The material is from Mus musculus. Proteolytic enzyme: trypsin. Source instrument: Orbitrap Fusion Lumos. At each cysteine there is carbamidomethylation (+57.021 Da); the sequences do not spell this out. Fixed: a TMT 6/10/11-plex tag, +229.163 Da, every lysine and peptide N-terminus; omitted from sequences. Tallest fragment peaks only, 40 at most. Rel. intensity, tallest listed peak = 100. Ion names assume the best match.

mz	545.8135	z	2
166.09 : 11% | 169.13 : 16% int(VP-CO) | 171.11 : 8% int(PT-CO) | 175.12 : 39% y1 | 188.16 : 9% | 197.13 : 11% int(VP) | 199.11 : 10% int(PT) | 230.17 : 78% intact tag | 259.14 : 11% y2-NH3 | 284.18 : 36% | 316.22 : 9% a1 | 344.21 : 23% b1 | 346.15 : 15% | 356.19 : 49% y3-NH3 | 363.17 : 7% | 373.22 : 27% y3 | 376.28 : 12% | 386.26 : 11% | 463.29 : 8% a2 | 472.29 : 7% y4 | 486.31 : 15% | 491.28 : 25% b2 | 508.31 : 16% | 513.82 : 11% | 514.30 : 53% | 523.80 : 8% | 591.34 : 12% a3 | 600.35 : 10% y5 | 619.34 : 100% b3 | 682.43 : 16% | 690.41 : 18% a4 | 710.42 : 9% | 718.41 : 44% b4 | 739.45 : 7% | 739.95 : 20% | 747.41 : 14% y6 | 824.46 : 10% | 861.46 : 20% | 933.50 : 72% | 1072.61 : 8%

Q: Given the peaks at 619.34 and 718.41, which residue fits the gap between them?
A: Peak-to-peak difference 99.07; matches valine (V), residue mass 99.07.

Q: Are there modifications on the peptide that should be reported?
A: Nope.

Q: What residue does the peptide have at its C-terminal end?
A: Arginine, written R.

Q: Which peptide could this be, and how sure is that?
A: NFQVPTR
Estimated probability: 0.95

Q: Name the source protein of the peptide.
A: Tenascin XB (Tnxb, A0A5F8MPH8), residues 4348 to 4354 (shared; other genes: 1).

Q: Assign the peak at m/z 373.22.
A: Identity of m/z 373.22: y3 - the last 3 residues (PTR), charge 1+.